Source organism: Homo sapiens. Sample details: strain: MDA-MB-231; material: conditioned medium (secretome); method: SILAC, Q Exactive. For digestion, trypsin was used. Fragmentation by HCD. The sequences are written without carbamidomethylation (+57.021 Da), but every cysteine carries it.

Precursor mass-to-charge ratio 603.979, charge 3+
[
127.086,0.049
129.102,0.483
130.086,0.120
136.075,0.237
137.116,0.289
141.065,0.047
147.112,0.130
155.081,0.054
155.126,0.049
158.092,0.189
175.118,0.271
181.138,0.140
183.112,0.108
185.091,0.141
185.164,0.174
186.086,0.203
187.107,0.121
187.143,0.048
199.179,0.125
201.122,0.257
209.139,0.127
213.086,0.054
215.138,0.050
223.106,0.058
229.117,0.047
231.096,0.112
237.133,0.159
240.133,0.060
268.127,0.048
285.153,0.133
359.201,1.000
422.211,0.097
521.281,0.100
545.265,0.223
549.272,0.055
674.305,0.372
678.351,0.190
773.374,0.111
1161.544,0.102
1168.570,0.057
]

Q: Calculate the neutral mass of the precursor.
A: Computed: 1808.915 Da. Method: (m/z − 1.00728) × 3.

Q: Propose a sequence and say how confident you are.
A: NAVHVKGPFSVEADPSR
Match probability: 99%
Alternative assignments: none found

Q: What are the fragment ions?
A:
int. GP-28	127.086
int. GP	155.081
a2	158.092
y1	175.118
int. PS	185.091
b2	186.086
int. SV	187.107
int. VE-28	201.122
int. VH-28	209.139
int. DP	213.086
int. VE	229.117
int. VH	237.133
b3-17	268.127
b3	285.153
y3	359.201
b4	422.211
b5	521.281
y5	545.265
y6	674.305
y7	773.374
y11	1161.544